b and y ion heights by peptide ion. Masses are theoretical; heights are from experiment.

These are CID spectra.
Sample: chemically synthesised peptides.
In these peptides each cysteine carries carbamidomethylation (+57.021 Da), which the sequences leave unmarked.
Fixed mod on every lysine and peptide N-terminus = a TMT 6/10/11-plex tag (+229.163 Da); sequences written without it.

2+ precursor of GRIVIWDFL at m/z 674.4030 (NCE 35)
279.170 10 y_2
384.768 10 b_5++
477.808 20 b_6++
535.321 999 b_7++
608.856 80 b_8++
655.445 20 b_4
768.529 30 b_5
954.609 20 b_6
1069.636 30 b_7

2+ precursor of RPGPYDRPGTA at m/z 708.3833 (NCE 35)
345.177 80 y_4
386.271 340 b_1
458.248 280 b_6++
483.324 80 b_2
501.278 769 y_5
515.751 100 y_10++
536.298 330 b_7++
540.346 20 b_3
613.336 30 b_9++
616.305 20 y_6
663.859 200 b_10++
800.462 30 b_5
876.421 40 y_8
915.489 899 b_6
933.442 30 y_9
1030.495 999 y_10
1071.590 20 b_7

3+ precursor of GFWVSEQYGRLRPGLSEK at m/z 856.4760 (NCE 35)
287.192 64 b_1
376.276 580 y_1
434.260 129 b_2
505.318 64 y_2
508.309 32 y_7++
564.851 129 y_8++
592.350 258 y_3
620.339 226 b_3
642.901 32 y_9++
671.412 97 y_10++
705.434 97 y_4
719.408 322 b_4
720.367 322 b_10++
752.943 129 y_11++
762.456 97 y_5
776.909 64 b_11++
806.440 258 b_5
816.973 548 y_12++
859.509 290 y_6
881.494 64 y_13++
903.486 32 b_13++
925.010 290 y_14++
935.482 451 b_6
974.544 161 y_15++
988.539 64 b_15++
1015.610 129 y_7
1032.055 97 b_16++
1063.541 161 b_7
1067.584 226 y_16++
1096.576 999 b_17++
1128.694 129 y_8
1141.118 193 y_17++
1226.604 64 b_8
1283.626 32 b_9
1439.727 64 b_10
1552.811 32 b_11

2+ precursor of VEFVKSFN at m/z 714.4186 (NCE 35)
329.239 194 b_1
458.281 298 b_2
531.342 432 b_5++
574.858 403 b_6++
605.350 164 b_3
648.392 999 b_7++
704.418 104 b_4
724.419 119 y_4
823.488 104 y_5
970.556 239 y_6
1099.599 239 y_7

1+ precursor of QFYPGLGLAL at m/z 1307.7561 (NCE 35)
505.297 380 b_2
640.403 599 y_7
668.361 999 b_3
765.413 40 b_4
803.466 90 y_8
822.435 150 b_5
935.519 310 b_6
992.540 180 b_7
1105.624 240 b_8
1176.661 150 b_9